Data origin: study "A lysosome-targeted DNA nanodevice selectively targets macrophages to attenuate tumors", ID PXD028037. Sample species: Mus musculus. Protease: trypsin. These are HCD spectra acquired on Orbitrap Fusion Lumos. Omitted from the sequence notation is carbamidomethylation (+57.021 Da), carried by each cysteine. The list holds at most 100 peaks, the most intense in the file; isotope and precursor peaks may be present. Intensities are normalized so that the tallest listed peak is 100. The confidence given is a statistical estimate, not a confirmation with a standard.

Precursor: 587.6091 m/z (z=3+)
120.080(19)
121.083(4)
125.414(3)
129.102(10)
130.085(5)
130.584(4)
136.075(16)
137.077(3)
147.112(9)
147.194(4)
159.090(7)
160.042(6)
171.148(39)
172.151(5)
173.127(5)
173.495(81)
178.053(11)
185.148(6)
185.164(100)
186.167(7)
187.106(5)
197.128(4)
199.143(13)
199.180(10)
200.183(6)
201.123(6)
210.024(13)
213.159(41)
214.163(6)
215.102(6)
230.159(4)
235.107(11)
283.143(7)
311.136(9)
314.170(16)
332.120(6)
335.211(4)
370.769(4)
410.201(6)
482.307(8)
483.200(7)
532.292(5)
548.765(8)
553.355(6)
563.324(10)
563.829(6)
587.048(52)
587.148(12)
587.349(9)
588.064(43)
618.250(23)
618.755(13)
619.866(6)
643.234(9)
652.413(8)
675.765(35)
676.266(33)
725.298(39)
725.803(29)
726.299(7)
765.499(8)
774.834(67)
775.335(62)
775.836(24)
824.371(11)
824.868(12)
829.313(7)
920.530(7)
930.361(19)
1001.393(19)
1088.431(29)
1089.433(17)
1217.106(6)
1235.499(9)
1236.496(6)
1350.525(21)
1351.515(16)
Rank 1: unassigned
Precursor neutral mass: 1759.805 Da